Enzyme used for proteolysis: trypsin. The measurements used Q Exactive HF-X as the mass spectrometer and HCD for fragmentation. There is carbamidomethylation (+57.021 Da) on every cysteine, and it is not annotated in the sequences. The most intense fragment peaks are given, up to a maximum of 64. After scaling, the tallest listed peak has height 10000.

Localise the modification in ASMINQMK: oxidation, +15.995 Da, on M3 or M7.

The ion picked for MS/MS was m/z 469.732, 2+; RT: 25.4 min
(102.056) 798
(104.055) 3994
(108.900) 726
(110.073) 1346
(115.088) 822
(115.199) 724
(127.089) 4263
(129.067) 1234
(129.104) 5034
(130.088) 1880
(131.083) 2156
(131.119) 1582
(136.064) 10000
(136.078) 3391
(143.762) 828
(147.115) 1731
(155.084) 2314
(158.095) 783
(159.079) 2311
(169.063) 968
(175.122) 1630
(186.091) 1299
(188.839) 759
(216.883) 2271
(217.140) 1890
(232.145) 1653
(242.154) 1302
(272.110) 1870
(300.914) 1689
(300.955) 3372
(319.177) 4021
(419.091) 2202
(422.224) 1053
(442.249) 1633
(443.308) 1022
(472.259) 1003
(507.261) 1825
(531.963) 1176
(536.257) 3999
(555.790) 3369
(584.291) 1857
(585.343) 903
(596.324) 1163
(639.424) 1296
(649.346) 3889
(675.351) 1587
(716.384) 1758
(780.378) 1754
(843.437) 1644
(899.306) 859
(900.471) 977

The modification is placed on M7, which gives ASMINQM[Oxidation]K. Agreement with y4 at 536.257 and y5 at 649.346 is found for M7 but not for M3.

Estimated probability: 0.98
Peak identities:
- 104.055: imm(M)
- 129.104: y1-H2O
- 130.088: y1-NH3
- 131.083: a2
- 147.115: y1
- 159.079: b2
- 272.110: b3-H2O
- 472.259: y4-CH4SO
- 536.257: y4
- 585.343: y5-CH4SO
- 649.346: y5
- 716.384: y6-CH4SO
- 780.378: y6